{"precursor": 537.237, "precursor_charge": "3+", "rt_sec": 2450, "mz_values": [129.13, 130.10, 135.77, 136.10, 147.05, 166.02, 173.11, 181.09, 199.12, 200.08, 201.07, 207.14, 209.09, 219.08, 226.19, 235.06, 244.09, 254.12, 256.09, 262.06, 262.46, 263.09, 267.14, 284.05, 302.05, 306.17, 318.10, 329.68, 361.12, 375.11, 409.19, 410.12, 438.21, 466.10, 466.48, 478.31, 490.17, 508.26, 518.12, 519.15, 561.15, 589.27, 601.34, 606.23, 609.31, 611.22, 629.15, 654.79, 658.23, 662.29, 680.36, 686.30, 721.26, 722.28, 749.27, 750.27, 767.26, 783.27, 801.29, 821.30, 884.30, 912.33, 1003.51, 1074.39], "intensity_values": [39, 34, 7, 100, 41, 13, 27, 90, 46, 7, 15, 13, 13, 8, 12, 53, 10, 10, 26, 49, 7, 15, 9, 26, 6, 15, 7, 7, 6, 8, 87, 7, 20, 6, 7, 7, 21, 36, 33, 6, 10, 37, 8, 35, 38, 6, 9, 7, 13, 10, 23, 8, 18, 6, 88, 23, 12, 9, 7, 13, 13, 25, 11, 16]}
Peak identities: {"y1": 147.05, "y2": 262.06, "y3": 409.19, "y4": 508.26, "y5": 609.31, "y6": 680.36, "y8": 1003.51, "y9": 1074.39, "y10^2": 606.23, "y11^2": 654.79, "b2": 302.05, "b6": 767.26, "b10^2": 601.34, "y1-18": 129.13, "y2-18": 244.09, "y4-18": 490.17, "y6-18": 662.29, "b2-18": 284.05, "b5-18": 589.27, "b6-18": 749.27, "b6-18^2": 375.11, "b7-18": 912.33, "imm. Y": 136.10, "y3 isotope": 410.12, "b6-18 isotope": 750.27}
Proposed peptide: [+57.0215]-EDPHAC[+57.0215]YATVFDK
How sure: possible, 40%
Other possibilities: E[+57.0215]DPHAC[+57.0215]YATVFDK, unlikely, 30%
Localization is not certain.

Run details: Enzyme: trypsin. Tandem mass spectra were obtained by HCD. Low-resolution MS/MS; allow 0.5 m/z on fragment masses.